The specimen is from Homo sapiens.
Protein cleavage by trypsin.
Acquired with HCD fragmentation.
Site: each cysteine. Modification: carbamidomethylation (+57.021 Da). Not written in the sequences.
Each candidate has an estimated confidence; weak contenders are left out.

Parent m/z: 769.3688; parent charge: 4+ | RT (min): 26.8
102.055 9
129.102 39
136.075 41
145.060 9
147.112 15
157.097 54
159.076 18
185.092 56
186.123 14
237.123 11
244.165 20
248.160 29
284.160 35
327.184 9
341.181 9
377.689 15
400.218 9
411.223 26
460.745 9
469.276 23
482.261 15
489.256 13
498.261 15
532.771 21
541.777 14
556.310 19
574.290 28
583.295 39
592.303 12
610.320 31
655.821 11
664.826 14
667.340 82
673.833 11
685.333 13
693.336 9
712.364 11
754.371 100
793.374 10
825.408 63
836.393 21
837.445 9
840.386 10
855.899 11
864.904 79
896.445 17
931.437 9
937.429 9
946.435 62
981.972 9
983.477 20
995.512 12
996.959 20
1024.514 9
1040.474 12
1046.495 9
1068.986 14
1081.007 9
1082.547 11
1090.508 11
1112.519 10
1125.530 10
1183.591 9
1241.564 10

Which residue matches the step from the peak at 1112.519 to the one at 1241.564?
It works out to 129.045, which fits glutamate (E) (residue mass 129.043).

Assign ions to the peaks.
147.112 -> y(1), 248.160 -> y(2), 411.223 -> y(3), 482.261 -> y(4), 610.320 -> y(6), 667.340 -> y(7), 754.371 -> y(8), 377.689 -> y(8)²⁺, 825.408 -> y(9), 896.445 -> y(10), 983.477 -> y(11), 1112.519 -> y(12), 1241.564 -> y(13), 685.333 -> y(14)²⁺, 836.393 -> y(17)²⁺, 864.904 -> y(18)²⁺, 946.435 -> y(19)²⁺, 996.959 -> y(20)²⁺, 1040.474 -> y(21)²⁺, 1068.986 -> y(22)²⁺, 840.386 -> y(26)³⁺, 185.092 -> b(2), 284.160 -> b(3), 341.181 -> b(4), 469.276 -> b(5), 556.310 -> b(6), 327.184 -> b(7)²⁺, 837.445 -> b(9), 995.512 -> b(11), 498.261 -> b(11)²⁺, 1082.547 -> b(12), 541.777 -> b(12)²⁺, 1183.591 -> b(13), 592.303 -> b(13)²⁺, 673.833 -> b(14)²⁺, 981.972 -> b(20)²⁺, 1046.495 -> b(21)²⁺, 1125.530 -> b(23)²⁺, 129.102 -> y(1)-H2O, 855.899 -> y(18)-H2O²⁺, 937.429 -> y(19)-H2O²⁺, 460.745 -> b(10)-H2O²⁺, 489.256 -> b(11)-H2O²⁺, 532.771 -> b(12)-H2O²⁺, 583.295 -> b(13)-H2O²⁺, 664.826 -> b(14)-H2O²⁺, 693.336 -> b(15)-H2O²⁺, 1081.007 -> b(22)-H2O²⁺, 157.097 -> a(2), 145.060 -> internal GS, 159.076 -> internal TG, 186.123 -> internal GK, 102.055 -> imm. E, 136.075 -> imm. Y

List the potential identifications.
1) SPVGKSPPSTGSTYGSSQKEESAASGGAAYTK (0.99)

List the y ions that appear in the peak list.
y1, y2, y3, y4, y6, y7, y8, y9, y10, y11, y12, y13, y14, y17, y18, y19, y20, y21, y22 and y26.

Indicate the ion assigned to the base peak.
The peak at m/z 754.371 belongs to y(8), i.e. the last 8 residues (SGGAAYTK), charge 1+.